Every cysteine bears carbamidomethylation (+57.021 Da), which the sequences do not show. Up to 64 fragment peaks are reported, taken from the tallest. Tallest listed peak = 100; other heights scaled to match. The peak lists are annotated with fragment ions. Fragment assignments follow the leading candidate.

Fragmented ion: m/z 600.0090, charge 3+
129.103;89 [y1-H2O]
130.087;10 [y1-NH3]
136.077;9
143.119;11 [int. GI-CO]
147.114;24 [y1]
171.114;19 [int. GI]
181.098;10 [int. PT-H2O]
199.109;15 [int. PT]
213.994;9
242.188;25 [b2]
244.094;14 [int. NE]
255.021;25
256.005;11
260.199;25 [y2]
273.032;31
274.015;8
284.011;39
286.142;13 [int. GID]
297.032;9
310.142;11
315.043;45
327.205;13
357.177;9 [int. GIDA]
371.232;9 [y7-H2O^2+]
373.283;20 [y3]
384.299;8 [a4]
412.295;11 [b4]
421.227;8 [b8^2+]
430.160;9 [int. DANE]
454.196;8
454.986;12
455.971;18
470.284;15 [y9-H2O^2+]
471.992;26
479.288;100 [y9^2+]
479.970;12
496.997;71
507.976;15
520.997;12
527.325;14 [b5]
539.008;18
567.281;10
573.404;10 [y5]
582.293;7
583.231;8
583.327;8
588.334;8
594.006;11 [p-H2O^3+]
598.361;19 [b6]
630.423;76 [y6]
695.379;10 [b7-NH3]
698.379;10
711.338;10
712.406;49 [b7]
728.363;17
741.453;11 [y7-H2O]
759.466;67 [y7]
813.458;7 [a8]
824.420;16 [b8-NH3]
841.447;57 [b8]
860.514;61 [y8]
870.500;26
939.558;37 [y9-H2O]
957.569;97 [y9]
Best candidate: LKGIDANEPTEGSILLK, almost certain, 99%
Modifications: none | Molecular formula: C79H136N20O27 | Error: +9.3 ppm | Intensity explained: 66% | Order taken from the database: L1-K2, G3-I4, S13-I14

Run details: Sample origin: Homo sapiens. Digestion protease: trypsin. The fragments were produced by HCD.